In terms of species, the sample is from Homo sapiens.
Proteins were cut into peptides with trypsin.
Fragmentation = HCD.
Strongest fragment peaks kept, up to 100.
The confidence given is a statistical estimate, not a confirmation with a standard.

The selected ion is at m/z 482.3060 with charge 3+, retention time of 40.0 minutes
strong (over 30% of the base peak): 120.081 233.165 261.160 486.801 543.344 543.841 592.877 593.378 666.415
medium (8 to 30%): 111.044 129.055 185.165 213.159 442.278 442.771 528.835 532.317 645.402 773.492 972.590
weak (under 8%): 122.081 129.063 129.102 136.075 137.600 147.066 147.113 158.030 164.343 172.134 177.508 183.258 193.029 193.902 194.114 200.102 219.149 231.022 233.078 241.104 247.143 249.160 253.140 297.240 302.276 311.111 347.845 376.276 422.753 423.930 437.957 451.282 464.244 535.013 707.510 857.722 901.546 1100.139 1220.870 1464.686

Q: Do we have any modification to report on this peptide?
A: No modification to report.

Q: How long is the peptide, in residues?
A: 12 residues in total.

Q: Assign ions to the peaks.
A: 120.081 = immonium F; 129.102 = y1-H2O; 147.113 = y1; 185.165 = VI-CO internal; 200.102 = AQ internal; 213.159 = VI internal; 219.149 = FV-CO internal; 233.165 = a2; 247.143 = FV internal; 261.160 = b2; 442.278 = y7-H2O^2+; 442.771 = y7-NH3^2+; 451.282 = y7^2+; 486.801 = y8^2+; 532.317 = y4; 543.344 = y9^2+; 543.841 = y9^2+ M+1; 592.877 = y10^2+; 593.378 = y10^2+ M+1; 645.402 = y5; 666.415 = y11^2+; 773.492 = y6; 901.546 = y7; 972.590 = y8

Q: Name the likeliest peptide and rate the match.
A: LFVIAQKIQTRK
ID confidence: confident
Other possibilities: none found

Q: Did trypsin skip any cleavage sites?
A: The enzyme failed to cut after K7 and R11, giving a count of 2.

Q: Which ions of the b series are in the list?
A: b2.

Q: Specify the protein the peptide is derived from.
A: Probable U3 small nucleolar RNA-associated protein 11 (UTP11, Q9Y3A2), residues 212 to 223.